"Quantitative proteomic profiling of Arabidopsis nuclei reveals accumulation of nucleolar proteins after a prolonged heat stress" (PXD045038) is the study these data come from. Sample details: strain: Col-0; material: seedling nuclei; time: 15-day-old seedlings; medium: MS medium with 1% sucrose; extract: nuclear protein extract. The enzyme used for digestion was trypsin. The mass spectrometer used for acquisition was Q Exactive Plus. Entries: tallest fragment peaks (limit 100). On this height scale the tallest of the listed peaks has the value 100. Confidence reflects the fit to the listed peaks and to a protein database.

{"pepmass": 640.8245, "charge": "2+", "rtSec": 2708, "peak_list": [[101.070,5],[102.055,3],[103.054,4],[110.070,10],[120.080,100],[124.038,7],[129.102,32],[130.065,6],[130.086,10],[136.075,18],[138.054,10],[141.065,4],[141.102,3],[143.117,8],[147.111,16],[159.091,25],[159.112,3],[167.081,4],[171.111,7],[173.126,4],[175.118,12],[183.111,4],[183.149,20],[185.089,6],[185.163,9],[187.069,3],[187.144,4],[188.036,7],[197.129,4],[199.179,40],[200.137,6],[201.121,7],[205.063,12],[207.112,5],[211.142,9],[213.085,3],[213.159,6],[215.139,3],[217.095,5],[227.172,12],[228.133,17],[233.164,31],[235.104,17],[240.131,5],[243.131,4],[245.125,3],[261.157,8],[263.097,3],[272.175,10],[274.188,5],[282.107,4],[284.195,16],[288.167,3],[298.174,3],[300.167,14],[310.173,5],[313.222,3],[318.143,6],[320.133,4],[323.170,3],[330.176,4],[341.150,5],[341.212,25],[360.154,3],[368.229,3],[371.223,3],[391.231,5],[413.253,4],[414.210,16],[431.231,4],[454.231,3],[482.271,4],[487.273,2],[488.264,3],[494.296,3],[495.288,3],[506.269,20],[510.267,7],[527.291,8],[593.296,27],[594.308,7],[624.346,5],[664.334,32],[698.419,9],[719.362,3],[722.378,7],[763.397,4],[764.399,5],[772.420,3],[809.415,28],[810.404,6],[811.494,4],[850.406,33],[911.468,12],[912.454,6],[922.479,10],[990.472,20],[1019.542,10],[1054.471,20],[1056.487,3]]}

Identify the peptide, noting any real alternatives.
LLGM[+15.9949]WASPFSR
Reliability: 99%

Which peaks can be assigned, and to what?
immonium F at 120.080, a2 at 199.179, y7 at 850.406, y6 at 664.334, y5 at 593.296, immonium W at 159.091, y4 at 506.269, y9-CH4SO at 990.472, y9 at 1054.471, b3 at 284.195, y1 at 175.118, b2 at 227.172, internal-LGM[+15.9949] at 318.143, b6-CH4SO at 624.346, b4 at 431.231, y4-H2O at 488.264, y2-NH3 at 245.125

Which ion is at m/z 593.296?
At m/z 593.296: y5, corresponding to the last 5 residues (SPFSR), charge 1+.